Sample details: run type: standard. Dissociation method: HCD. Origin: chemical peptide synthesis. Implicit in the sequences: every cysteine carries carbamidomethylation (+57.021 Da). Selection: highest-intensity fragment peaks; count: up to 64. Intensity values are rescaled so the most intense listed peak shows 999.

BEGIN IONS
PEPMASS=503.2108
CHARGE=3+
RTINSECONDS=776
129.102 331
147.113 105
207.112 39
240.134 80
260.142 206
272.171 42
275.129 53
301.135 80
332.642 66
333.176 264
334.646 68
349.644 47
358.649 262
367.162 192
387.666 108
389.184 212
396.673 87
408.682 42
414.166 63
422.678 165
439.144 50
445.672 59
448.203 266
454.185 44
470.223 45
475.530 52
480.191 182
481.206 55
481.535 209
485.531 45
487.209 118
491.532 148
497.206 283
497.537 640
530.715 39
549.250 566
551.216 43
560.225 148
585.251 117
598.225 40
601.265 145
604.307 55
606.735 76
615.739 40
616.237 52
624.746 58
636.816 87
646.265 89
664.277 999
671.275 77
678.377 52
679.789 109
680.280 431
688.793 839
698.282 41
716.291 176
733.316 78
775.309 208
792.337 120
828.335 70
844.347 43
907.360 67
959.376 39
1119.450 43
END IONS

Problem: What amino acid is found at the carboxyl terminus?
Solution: The residue is lysine (K).

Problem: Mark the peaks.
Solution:
y1 +K: 147.113
y3 +GE: 333.176
y4 +D: 448.203
y5 +T: 549.250
y5 2+: 275.129
y6 +D: 664.277
y6 2+: 332.642
y7 +Q: 792.337
y7 2+: 396.673
y8 +D: 907.360
y8 2+: 454.185
y10 +PD: 1119.450
y10 2+: 560.225
y11 2+ +E: 624.746
y12 2+ +K: 688.793
b2 +MK: 260.142
b3 +E: 389.184
b5 +PD: 601.265
b5 2+: 301.135
b6 +D: 716.291
b6 2+: 358.649
b7 +Q: 844.347
b7 2+: 422.678
b8 +D: 959.376
b8 2+: 480.191
b9 2+ +T: 530.715
y1-H2O: 129.102
y6-H2O: 646.265
y7-NH3: 775.309
y7-H2O 2+: 387.666
y8-NH3 2+: 445.672
y10-H2O 2+: 551.216
y11-H2O 2+: 615.739
y11-NH3 2+: 616.237
y12-H2O 2+: 679.789
y12-NH3 2+: 680.280
b6-H2O: 698.282
b6-H2O 2+: 349.644
b7-NH3 2+: 414.166
prec-H2O 3+: 497.206
prec-NH3 3+: 497.537
internal KEPD: 470.223

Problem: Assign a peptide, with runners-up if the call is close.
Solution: MKEPDDQDTDGEK (prob. 0.99)